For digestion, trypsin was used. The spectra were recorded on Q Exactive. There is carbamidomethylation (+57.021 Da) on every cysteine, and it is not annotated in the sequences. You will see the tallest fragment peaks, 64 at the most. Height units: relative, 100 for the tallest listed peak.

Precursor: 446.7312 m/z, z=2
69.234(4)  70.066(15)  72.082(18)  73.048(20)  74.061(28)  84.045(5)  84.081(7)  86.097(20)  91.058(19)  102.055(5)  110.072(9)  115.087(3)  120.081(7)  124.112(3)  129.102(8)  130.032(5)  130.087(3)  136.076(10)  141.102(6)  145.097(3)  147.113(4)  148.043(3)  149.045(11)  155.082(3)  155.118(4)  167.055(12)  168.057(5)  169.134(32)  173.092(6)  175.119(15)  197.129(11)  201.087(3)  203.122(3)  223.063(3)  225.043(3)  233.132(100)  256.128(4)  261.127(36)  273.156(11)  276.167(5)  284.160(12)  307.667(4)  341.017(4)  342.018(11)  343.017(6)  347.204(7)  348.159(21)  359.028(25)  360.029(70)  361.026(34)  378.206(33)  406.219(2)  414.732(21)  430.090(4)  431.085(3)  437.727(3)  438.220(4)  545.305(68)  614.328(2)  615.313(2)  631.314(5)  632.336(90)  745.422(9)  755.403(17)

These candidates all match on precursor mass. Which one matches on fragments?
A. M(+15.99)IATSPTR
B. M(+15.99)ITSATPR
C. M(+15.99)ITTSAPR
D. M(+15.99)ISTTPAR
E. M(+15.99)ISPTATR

Candidate E. Looking at matched b and y ions, we get 5 for A, 4 for B, 4 for C, 7 for D and 9 for E.

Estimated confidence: 99%
Peak assignments:
P immonium: 70.07
T immonium: 74.06
L/I immonium: 86.10
internal-TA-CO: 145.10
internal-TA-H2O: 155.08
internal-TA: 173.09
y1: 175.12
b2-CH4SO: 197.13
a2: 233.13
b2: 261.13
y5^2+: 273.16
y2: 276.17
b3-CH4SO: 284.16
y6-H2O^2+: 307.67
y3: 347.20
b3: 348.16
prec-CH4SO^2+: 414.73
prec-H2O^2+: 437.73
prec-NH3^2+: 438.22
y5: 545.31
y6-H2O: 614.33
y6-NH3: 615.31
y6: 632.34
y7: 745.42